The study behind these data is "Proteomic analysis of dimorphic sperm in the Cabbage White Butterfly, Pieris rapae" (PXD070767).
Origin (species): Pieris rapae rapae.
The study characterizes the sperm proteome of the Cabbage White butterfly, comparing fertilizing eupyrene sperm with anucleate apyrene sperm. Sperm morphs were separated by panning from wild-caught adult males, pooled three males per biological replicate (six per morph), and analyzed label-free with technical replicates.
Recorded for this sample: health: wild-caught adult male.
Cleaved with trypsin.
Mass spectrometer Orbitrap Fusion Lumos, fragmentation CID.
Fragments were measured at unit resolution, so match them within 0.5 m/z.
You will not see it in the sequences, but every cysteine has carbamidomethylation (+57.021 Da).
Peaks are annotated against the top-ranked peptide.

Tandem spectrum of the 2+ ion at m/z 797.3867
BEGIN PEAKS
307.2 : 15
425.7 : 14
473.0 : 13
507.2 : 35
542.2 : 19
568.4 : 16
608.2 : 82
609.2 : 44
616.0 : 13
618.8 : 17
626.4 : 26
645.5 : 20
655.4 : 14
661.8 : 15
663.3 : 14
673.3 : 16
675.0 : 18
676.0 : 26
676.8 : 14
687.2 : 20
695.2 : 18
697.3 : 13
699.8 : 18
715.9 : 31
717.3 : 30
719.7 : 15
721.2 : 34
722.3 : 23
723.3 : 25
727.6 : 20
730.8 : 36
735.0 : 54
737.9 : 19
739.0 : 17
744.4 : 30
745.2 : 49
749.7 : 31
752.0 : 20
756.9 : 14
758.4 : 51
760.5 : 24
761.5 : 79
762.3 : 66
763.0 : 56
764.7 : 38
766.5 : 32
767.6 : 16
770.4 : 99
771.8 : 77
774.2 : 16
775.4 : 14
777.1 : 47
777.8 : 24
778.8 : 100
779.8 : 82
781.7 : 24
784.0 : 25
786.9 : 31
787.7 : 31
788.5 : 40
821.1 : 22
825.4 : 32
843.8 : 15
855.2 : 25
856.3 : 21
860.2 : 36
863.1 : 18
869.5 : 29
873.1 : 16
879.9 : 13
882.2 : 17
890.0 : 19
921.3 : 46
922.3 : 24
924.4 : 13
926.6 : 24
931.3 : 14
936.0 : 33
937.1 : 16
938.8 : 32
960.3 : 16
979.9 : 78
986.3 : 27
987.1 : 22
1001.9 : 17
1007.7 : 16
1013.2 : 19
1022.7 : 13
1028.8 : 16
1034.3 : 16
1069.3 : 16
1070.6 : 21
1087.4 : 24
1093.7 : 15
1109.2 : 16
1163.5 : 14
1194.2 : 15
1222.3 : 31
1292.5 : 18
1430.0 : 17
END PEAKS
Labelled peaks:
307.2  y2+
507.2  y4+
542.2  b5-H2O+
608.2  y5+
673.3  b6+
697.3  y12++
721.2  y6+
788.5  precursor-H2O++
855.2  b8-H2O+
873.1  b8+
921.3  y8+
922.3  y8+ isotope
986.3  b9+
987.1  b9+ isotope
1034.3  y9+
1069.3  b10-H2O+
1087.4  b10+
1163.5  y10+
1292.5  y11+
Assignment: EATEELEALTSLCK
Certainty: good
Elemental formula: C66H112N16O27S
Explained intensity: 18%
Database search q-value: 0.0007
Measured neutral mass: 1592.759 Da
Order taken from the database: E1-A2, E7-A8, S11-L12, C13-K14